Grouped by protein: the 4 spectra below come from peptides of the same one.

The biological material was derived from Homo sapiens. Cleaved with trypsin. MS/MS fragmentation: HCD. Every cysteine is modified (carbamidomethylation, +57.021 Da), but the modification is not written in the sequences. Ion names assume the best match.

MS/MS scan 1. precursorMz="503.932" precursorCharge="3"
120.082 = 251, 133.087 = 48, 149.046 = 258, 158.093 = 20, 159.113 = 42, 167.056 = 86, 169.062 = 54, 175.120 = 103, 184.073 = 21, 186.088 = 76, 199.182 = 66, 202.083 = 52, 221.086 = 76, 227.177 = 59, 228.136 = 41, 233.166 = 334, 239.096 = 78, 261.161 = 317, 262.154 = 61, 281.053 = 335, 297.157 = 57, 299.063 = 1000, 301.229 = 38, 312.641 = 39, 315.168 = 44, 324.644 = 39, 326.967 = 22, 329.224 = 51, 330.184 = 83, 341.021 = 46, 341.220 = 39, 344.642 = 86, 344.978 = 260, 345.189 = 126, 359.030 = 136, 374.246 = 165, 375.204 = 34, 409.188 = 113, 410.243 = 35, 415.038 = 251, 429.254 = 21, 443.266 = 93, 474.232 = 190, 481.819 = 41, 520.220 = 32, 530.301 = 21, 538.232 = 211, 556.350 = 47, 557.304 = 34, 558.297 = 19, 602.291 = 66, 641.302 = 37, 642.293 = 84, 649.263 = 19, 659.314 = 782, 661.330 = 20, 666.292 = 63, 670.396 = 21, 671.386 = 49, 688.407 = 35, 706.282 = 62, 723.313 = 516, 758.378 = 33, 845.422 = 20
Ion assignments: 175.120 y1, 262.154 y2, 409.188 y3, 538.232 y4, 666.292 y5, 723.313 y6, 261.161 b2, 374.246 b3, 688.407 b6, 158.093 y1-NH3, 345.189 y3-CH4SO, 474.232 y4-CH4SO, 520.220 y4-H2O, 602.291 y5-CH4SO, 649.263 y5-NH3, 324.644 y5-H2O(2+), 659.314 y6-CH4SO, 706.282 y6-NH3, 758.378 y7-CH4SO, 670.396 b6-H2O, 671.386 b6-NH3, 233.166 a2, 297.157 internal LNS-H2O, 315.168 internal LNS, 341.220 internal LLN, 120.082 immonium F
Peptide call: LFLLNSVGQEM(+15.99)SR
How sure: 99%

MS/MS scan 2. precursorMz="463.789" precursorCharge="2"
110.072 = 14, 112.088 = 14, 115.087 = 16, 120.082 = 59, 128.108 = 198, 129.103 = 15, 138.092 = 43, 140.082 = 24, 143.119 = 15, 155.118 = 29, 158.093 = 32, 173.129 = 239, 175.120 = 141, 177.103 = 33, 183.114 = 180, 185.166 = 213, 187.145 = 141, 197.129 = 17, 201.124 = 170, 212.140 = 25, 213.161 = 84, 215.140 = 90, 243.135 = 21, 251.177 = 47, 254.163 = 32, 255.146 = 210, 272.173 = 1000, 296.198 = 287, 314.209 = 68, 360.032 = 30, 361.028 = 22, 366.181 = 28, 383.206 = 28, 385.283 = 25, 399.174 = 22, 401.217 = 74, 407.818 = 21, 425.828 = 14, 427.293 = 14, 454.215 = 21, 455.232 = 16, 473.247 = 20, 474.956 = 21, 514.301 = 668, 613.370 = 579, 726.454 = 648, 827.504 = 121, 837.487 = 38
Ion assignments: 175.120 y1, 272.173 y2, 401.217 y3, 514.301 y4, 613.370 y5, 726.454 y6, 827.504 y7, 201.124 b2, 314.209 b3, 158.093 y1-NH3, 254.163 y2-H2O, 255.146 y2-NH3, 383.206 y3-H2O, 183.114 b2-H2O, 296.198 b3-H2O, 173.129 a2, 185.166 internal LV-CO, 187.145 internal TL-CO, 197.129 internal TL-H2O, 213.161 internal LV, 215.140 internal TL, 243.135 internal LE, 427.293 internal TLVL, 112.088 immonium R-NH3
Peptide call: VTLVLEPR
How sure: 99%

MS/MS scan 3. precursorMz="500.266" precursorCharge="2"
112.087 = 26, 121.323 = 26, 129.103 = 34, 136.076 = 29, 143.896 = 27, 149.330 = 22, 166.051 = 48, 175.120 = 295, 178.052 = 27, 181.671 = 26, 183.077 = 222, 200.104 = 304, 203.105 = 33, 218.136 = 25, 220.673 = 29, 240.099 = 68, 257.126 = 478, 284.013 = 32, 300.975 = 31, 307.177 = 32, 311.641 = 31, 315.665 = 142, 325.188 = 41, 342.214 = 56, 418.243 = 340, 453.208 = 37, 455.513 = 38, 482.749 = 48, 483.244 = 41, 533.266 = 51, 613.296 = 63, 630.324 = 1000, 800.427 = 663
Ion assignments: 175.120 y1, 418.243 y3, 533.266 y4, 630.324 y5, 315.665 y5(2+), 800.427 y7, 200.104 b2, 257.126 b3, 613.296 y5-NH3, 183.077 b2-NH3, 240.099 b3-NH3, 112.087 immonium R-NH3
Peptide call: AQGLPDKDR
How sure: 99%

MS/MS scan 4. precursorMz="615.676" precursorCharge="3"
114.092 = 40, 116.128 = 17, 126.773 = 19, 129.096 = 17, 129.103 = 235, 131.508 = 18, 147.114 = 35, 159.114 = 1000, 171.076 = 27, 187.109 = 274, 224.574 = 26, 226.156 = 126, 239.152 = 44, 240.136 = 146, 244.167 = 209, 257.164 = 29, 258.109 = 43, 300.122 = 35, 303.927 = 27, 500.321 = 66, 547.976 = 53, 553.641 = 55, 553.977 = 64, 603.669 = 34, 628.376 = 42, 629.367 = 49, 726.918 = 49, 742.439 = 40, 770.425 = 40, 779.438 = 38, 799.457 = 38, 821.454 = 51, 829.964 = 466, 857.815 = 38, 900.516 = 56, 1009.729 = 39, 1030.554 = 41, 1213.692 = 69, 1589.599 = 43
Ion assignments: 147.114 y1, 244.167 y2, 500.321 y4, 629.367 y5, 742.439 y6, 799.457 y7, 900.516 y8, 1213.692 y11, 779.438 y14(2+), 829.964 y15(2+), 553.641 y15(3+), 187.109 b2, 129.103 y1-H2O, 226.156 y2-H2O, 726.918 y13-H2O(2+), 770.425 y14-H2O(2+), 821.454 y15-NH3(2+), 159.114 a2, 257.164 internal KQ, 258.109 internal EQ, 553.977 y15(3+) 13C
Peptide call: SVTSEKGKQTGLEQKPK
How sure: 99%

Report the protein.
Synaptotagmin-16 (SYT16, Q17RD7).

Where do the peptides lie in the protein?
SVTSEKGKQTGLEQKPK (210-226), AQGLPDKDR (374-382), VTLVLEPR (467-474), LFLLNSVGQEMSR (547-559).

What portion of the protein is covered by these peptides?
A total of 47 of 645 residues (7%).